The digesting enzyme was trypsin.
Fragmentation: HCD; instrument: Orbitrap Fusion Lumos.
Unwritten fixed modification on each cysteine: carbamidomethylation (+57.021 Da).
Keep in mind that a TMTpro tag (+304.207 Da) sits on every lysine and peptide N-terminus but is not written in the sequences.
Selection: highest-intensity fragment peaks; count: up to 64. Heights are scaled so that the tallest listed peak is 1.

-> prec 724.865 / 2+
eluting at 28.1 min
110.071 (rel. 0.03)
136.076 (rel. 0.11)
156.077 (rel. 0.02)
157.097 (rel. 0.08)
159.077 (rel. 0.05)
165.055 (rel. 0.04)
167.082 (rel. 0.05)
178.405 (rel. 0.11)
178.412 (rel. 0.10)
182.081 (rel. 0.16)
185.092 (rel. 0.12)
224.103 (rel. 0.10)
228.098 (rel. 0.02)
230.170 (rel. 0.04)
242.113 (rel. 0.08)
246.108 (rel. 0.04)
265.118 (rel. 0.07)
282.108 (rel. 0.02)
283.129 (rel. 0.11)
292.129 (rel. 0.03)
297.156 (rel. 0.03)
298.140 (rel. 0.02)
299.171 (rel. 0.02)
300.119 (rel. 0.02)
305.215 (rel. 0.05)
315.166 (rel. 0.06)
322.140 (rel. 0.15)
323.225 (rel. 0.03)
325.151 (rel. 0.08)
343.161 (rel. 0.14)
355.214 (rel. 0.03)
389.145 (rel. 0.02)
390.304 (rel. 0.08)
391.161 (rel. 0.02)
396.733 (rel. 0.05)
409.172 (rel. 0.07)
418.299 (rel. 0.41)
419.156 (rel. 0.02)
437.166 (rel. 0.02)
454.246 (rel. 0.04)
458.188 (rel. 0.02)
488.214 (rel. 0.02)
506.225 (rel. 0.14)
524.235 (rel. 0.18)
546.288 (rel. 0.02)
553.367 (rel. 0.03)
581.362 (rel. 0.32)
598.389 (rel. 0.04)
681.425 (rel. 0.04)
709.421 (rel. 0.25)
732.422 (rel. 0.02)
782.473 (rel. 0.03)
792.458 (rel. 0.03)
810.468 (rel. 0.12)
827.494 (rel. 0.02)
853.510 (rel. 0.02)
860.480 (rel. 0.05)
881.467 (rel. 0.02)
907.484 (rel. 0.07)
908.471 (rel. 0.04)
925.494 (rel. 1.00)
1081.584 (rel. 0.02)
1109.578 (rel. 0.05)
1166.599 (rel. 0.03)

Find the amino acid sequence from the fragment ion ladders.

The precursor is at m/z 724.865, its charge is 2+, and its neutral mass is 1447.715 Da.

y series | from C-terminus | start H2O + H+ (19.018):
y1 182.081: +163.063 = Y
y2 283.129: +101.048 = T
y? 524.235: +241.106 = a gap, not read here
Delta mass, final y ion to intact peptide (MH+): 924.49 = a gap, not read here

Beginning at a proton (1.007), read the b ions from the N-terminus:
b1 418.299: +417.292 = L/I with the terminal +304.21
b2 581.362: +163.063 = Y
b3 709.421: +128.059 = Q
b4 810.468: +101.047 = T
b5 925.494: +115.026 = D
b7 1109.578: +184.084 = possibly P + S
b8 1166.599: +57.021 = G
Difference between MH+ less water and the last b ion: 264.11 = possibly T + Y

From these steps alone: LYQTD[184.084]GTY. Any L could be I.

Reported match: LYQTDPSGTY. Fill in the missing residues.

PS accounts for the 184.084 gap (calc. 184.085).
Calculated mass 1447.716 Da; observed 1447.715 Da.

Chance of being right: 99%
Fragment ions: 925.494 [b_5], 418.299 [b_1], 581.362 [b_2], 709.421 [b_3], 524.235 [y_5], 182.081 [y_1], 322.140 [y_3-H2O], 343.161 [internal-PSGT], 506.225 [y_5-H2O], 810.468 [b_4], 185.092 [internal-PS], 136.076 [imm. Y], 283.129 [y_2], 224.103 [internal-PSG-H2O], 390.304 [a_1], 242.113 [internal-PSG], 157.097 [internal-PS-CO], 409.172 [y_4-H2O], 907.484 [b_5-H2O], 265.118 [y_2-H2O], 1109.578 [b_7], 305.215 [tag ion], 159.077 [internal-GT], 167.082 [internal-PS-H2O], 908.471 [b_5-NH3], 681.425 [a_3], 246.108 [internal-SGT], 292.129 [internal-YQ], 792.458 [b_4-H2O], 553.367 [a_2], 1166.599 [b_8], 782.473 [a_4], 1081.584 [a_7], 300.119 [internal-DPS], 282.108 [internal-DPS-H2O], 228.098 [internal-SGT-H2O]